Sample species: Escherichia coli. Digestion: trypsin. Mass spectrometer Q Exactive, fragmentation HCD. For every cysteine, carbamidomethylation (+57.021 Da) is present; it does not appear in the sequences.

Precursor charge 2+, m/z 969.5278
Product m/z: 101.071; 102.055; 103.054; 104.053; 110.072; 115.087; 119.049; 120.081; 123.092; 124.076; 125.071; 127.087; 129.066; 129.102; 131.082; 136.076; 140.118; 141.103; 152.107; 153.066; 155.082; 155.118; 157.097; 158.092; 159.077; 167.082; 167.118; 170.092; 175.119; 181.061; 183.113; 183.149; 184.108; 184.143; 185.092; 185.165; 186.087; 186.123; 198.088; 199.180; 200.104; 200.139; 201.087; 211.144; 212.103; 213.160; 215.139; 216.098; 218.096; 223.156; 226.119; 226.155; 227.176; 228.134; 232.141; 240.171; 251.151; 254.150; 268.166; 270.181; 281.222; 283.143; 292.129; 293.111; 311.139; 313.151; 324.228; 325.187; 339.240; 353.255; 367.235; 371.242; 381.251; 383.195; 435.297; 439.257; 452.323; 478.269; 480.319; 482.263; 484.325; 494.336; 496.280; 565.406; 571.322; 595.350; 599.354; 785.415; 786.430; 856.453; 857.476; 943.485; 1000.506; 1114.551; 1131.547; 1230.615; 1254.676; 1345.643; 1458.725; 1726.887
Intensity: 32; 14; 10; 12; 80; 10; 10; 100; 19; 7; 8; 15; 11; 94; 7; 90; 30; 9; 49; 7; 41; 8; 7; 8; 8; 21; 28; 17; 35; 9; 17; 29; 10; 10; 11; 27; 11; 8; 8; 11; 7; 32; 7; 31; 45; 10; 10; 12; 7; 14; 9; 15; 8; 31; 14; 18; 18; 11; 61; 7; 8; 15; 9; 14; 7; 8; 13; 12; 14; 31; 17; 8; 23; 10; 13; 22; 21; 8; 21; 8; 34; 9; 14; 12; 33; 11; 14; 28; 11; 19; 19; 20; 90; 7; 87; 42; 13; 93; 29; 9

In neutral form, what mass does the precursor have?
It comes to 1937.041 Da, via (m/z − 1.00728) × 2.

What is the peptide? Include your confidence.
1) LVGPLIDVMGSAGEDLK(+68.03)R: 90%

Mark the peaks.
175.119 y1 +R
371.242 y2 +K(+68.03)
484.325 y3 +L
599.354 y4 +D
785.415 y6 +GE
856.453 y7 +A
943.485 y8 +S
1000.506 y9 +G
1131.547 y10 +M
1230.615 y11 +V
1345.643 y12 +D
1458.725 y13 +I
213.160 b2 +LV
270.181 b3 +G
367.235 b4 +P
480.319 b5 +L
158.092 y1-NH3
185.165 a2
339.240 a4
452.323 a5
198.088 internal-GSA-H2O
216.098 internal-GSA
254.150 internal-VGP
268.166 internal-GPL
324.228 internal-PLI
381.251 internal-GPLI
439.257 internal-PLID
102.055 immonium E
104.053 immonium M

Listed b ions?
b2, b3, b4 and b5.

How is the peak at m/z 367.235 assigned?
It is b4 at m/z 367.235: the first 4 residues (LVGP), charge 1+.

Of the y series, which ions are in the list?
y1, y2, y3, y4, y6, y7, y8, y9, y10, y11, y12 and y13.